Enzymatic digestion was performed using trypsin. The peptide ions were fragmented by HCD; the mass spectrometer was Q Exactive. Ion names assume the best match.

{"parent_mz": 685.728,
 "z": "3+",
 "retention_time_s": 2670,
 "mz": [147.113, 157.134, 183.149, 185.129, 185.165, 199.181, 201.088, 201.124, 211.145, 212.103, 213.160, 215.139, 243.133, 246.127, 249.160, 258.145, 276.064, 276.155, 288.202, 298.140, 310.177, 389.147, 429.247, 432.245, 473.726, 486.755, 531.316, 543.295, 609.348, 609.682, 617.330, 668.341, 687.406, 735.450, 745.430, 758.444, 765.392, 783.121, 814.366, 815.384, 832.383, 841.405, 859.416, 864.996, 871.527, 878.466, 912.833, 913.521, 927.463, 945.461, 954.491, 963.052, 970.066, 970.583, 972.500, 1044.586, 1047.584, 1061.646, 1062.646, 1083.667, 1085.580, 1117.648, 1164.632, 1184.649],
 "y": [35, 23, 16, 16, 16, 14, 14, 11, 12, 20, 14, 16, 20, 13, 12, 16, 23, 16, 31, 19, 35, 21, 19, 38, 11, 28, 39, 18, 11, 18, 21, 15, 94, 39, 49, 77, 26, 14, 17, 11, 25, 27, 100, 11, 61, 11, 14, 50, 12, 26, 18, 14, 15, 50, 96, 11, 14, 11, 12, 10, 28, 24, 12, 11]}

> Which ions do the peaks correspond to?
147.113 -> y(1) +K | 276.155 -> y(2) +E | 432.245 -> y(4) +GV | 531.316 -> y(5) +V | 687.406 -> y(7) +GV | 758.444 -> y(8) +A | 871.527 -> y(9) +L | 970.583 -> y(10) +V | 1083.667 -> y(11) +I | 859.416 -> b(9) | 972.500 -> b(10) +I | 486.755 -> b(10)++ | 1085.580 -> b(11) +I | 543.295 -> b(11)++ | 1184.649 -> b(12) +V | 258.145 -> y(2)-H2O | 841.405 -> b(9)-H2O | 954.491 -> b(10)-H2O | 157.134 -> LA-CO internal | 185.129 -> LA internal | 185.165 -> IV-CO internal | 201.124 -> SL internal | 213.160 -> IV internal

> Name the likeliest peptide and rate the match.
ESGKASLADIIVLAGVVGVEK (confidence 99%)